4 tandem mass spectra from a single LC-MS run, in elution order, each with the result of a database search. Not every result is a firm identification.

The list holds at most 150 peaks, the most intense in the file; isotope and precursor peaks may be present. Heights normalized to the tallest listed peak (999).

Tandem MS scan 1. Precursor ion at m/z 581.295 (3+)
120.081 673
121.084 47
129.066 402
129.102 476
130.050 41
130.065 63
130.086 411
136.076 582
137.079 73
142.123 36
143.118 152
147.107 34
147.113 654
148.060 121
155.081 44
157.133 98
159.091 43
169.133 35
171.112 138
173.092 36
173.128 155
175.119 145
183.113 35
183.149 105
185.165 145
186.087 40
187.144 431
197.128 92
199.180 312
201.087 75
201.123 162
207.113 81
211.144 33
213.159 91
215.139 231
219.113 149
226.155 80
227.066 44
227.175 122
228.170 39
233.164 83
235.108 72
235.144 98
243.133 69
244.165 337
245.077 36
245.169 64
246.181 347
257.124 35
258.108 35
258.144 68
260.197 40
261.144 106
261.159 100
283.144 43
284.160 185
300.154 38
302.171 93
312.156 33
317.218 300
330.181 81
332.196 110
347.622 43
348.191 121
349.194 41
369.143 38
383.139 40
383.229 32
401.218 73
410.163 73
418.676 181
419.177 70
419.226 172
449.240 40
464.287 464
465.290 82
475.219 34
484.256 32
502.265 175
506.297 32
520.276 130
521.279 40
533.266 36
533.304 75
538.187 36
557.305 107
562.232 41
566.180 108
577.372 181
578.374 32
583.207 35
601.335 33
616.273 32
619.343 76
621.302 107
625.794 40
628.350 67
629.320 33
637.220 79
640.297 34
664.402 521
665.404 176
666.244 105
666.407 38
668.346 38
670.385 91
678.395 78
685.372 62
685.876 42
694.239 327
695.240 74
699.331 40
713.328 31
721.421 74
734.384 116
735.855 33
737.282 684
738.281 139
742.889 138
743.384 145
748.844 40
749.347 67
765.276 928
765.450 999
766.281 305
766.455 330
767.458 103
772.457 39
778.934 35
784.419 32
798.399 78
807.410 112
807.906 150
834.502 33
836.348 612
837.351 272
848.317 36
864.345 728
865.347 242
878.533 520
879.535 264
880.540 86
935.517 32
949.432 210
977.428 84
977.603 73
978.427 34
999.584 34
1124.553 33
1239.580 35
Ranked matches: no confident match

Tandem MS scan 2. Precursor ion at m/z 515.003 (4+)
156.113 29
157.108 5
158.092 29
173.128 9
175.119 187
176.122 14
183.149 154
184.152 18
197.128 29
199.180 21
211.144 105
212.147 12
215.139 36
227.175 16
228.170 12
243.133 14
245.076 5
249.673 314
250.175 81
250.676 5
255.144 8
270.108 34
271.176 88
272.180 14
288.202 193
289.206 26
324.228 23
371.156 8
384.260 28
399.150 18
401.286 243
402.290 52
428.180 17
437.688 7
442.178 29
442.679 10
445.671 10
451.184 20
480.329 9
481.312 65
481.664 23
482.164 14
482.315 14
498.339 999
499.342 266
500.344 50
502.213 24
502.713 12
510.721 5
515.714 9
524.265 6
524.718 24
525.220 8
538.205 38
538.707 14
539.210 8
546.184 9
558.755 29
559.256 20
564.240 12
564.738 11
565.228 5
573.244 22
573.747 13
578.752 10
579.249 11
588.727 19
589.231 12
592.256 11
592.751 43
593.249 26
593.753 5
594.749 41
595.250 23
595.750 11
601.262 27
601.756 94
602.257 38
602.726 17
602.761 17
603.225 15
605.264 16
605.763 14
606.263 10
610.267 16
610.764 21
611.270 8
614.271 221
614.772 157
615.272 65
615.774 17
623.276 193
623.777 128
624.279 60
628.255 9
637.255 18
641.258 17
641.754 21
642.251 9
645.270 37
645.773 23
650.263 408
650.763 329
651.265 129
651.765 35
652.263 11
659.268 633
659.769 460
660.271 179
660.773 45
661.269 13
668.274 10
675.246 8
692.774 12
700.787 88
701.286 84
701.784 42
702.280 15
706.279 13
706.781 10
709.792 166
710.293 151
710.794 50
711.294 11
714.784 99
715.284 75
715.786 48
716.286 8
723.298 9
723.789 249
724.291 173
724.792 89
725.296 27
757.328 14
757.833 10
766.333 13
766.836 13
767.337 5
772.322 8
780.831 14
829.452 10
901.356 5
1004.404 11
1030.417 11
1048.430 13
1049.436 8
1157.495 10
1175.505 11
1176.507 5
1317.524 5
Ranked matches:
1. ELLNTYEFPGDEIPIIR with a calcium ion in place of two protons (+37.947 Da) (unlocalised) [uncertain, 40%]
Assigned peaks:
y(4) 498.339
y(4)(2+) 249.673
y(4) isotope 499.342
y(3) 401.286
y(2) 288.202
y(1) 175.119
internal IP-CO 183.149
internal IP 211.144
y(2)-NH3 271.176
y(4)(2+) isotope 250.175
y(4)-NH3 481.312
y(3) isotope 402.290
y(4) 2nd isotope 500.344
a(2) 215.139
internal PGD 270.108
y(1)-NH3 158.092
y(3)-NH3 384.260
y(2) isotope 289.206
internal IPI 324.228
internal LL-CO 199.180
internal PGDE 399.150
internal IP-CO isotope 184.152
internal LL 227.175
y(2)-NH3 isotope 272.180
y(1) isotope 176.122
y(4)-NH3 isotope 482.315
b(2) 243.133
b(8) 1048.430
internal IP isotope 212.147
b(8)-H2O 1030.417
y(4)-H2O 480.329
b(8) isotope 1049.436
internal DE 245.076
y(4)(2+) 2nd isotope 250.676
y(1)-H2O 157.108
b(11) 1317.524
b(7) 901.356

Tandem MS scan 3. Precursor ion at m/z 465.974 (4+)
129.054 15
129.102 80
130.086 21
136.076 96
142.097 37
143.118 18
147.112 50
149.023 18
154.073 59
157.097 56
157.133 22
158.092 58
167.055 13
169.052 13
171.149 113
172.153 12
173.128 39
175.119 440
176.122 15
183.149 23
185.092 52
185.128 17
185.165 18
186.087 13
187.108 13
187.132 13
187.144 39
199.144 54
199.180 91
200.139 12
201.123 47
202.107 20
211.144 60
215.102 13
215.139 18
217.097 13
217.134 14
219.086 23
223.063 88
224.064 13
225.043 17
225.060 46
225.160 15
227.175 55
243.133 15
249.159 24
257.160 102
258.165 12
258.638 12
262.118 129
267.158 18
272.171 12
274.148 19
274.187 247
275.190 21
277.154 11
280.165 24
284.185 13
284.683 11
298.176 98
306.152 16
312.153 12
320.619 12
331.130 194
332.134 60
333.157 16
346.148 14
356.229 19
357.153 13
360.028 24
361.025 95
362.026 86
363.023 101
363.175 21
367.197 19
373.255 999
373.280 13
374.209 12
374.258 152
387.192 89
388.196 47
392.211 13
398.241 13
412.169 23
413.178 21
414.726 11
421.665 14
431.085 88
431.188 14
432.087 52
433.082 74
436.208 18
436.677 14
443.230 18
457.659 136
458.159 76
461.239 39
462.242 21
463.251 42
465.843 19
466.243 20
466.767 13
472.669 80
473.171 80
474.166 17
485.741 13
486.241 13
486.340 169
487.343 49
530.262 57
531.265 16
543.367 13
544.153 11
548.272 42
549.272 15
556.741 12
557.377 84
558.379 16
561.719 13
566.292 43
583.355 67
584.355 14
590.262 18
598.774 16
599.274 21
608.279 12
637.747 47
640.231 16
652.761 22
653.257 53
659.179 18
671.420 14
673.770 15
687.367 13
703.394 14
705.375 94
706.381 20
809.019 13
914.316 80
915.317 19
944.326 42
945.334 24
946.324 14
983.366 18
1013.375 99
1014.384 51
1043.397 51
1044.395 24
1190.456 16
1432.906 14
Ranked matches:
1. SPLYSVEDVFNAIVVR with an iron(III) ion in place of three protons (+52.911 Da) (unlocalised) [probable, 90%]
Assigned peaks:
y(3) 373.255
y(1) 175.119
y(2) 274.187
y(4) 486.340
y(3) isotope 374.258
internal FN 262.118
internal VV-CO 171.149
y(2)-NH3 257.160
b(3) 298.176
imm Y 136.076
y(5) 557.377
internal PL 211.144
y(1)-NH3 158.092
b(5)-H2O 530.262
a(2) 157.097
internal VV 199.144
b(2) 185.092
b(9) 1043.397
y(4) isotope 487.343
b(5) 548.272
b(8) 944.326
b(4) 461.239
internal LY-CO 249.159
b(8) isotope 945.334
b(3)-H2O 280.165
b(9) isotope 1044.395
internal PL-CO 183.149
internal AI-CO 157.133
b(4) isotope 462.242
y(2) isotope 275.190
y(3)-NH3 356.229
b(4)-H2O 443.230
internal AI 185.128
b(5)-H2O isotope 531.265
internal FNA 333.157
b(10) 1190.456
y(5) isotope 558.379
b(5) isotope 549.272
y(1) isotope 176.122
y(6) 671.420
internal NAIV 398.241
internal NA 186.087
internal SV 187.108
internal DV 215.102
y(3)(2+) 187.132
internal PLY 374.209
internal VV-CO isotope 172.153
y(2)-NH3 isotope 258.165
internal LY 277.154

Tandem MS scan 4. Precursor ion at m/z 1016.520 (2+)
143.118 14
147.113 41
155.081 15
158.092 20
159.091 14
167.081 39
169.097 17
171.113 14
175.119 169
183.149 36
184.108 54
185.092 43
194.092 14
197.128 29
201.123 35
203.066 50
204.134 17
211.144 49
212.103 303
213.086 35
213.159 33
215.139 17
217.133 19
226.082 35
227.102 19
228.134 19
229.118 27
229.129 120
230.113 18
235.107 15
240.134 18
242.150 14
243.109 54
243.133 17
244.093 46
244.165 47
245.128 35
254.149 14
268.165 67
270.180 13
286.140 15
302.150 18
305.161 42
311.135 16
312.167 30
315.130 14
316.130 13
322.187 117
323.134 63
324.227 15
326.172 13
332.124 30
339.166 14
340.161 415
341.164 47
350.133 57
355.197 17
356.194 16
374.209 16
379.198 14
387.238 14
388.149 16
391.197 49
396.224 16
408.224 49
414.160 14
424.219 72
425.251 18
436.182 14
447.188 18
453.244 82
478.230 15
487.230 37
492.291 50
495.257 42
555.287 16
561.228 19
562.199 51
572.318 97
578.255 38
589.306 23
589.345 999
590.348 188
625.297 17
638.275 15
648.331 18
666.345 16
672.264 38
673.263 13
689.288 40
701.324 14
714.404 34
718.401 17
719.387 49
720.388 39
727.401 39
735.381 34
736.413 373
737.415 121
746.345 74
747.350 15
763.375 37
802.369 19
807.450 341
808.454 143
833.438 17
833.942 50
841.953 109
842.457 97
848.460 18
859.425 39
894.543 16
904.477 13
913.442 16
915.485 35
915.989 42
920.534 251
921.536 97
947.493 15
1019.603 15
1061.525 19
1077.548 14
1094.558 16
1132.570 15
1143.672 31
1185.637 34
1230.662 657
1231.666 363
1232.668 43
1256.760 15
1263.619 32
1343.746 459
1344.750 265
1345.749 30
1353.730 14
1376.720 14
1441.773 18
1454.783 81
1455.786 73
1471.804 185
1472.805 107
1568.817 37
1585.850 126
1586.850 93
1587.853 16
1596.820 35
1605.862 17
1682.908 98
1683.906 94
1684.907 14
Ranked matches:
1. SDFPNQINN[Ammonia-loss]VLAFPGIFR [uncertain, 40%]
2. SDFPNQIN[Ammonia-loss]NVLAFPGIFR [outside chance, 30%]
Too few site-determining ions to place the modification firmly.
Assigned peaks, assuming the first:
y(5) 589.345
y(11) 1230.662
y(12) 1343.746
internal PNQ 340.161
y(6) 736.413
y(11) isotope 1231.666
y(7) 807.450
internal PN 212.103
y(12) isotope 1344.750
y(8) 920.534
y(5) isotope 590.348
y(13) 1471.804
y(1) 175.119
y(7) isotope 808.454
y(14) 1585.850
y(6) isotope 737.415
y(2) 322.187
y(15)(2+) 841.953
y(13) isotope 1472.805
y(15) 1682.908
y(8) isotope 921.536
y(15)(2+) isotope 842.457
y(5)-NH3 572.318
y(15) isotope 1683.906
y(14) isotope 1586.850
internal PNQI 453.244
y(13)-NH3 1454.783
y(13)-NH3 isotope 1455.786
internal INN[Ammonia-loss]V 424.219
internal PGI 268.165
b(3) 350.133
internal PN-CO 184.108
internal NQ 243.109
y(4) 492.291
b(2) 203.066
y(6)-NH3 719.387
internal PNQ isotope 341.164
y(11) 2nd isotope 1232.668
y(2)-NH3 305.161
y(16)(2+) isotope 915.989
b(6) 689.288
y(6)-NH3 isotope 720.388
b(6)-NH3 672.264
y(14)-NH3 1568.817
internal FPNQ 487.230
internal FP 245.128
y(16)(2+) 915.485
internal VL 213.159
b(3)-H2O 332.124
y(12) 2nd isotope 1345.749
y(1)-NH3 158.092
internal FP-CO 217.133
internal IN 228.134
b(5) 561.228
b(7) 802.369
internal FPG 302.150
b(4) 447.188
y(15)-NH3(2+) 833.438
y(14) 2nd isotope 1587.853
internal NN[Ammonia-loss]V 311.135
internal NQI 356.194
internal PG 155.081
y(9) 1019.603
y(15) 2nd isotope 1684.907
internal QI 242.150
internal GI-CO 143.118
internal GI 171.113
b(6)-NH3 isotope 673.263

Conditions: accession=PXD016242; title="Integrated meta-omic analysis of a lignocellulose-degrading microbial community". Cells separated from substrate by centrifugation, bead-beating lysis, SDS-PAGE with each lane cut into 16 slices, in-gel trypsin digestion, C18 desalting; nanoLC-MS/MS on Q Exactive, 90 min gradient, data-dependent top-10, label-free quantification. Recorded for this sample: organism: SEM1b microbial consortium (Ruminiclostridium thermocellum, Coprothermobacter proteolyticus, Methanothermobacter thermautotrophicus and others); material: cells from culture; medium: spruce cellulose medium; time: 13 h. Digested with trypsin. Instrument used: Q Exactive. Fragmentation used: HCD.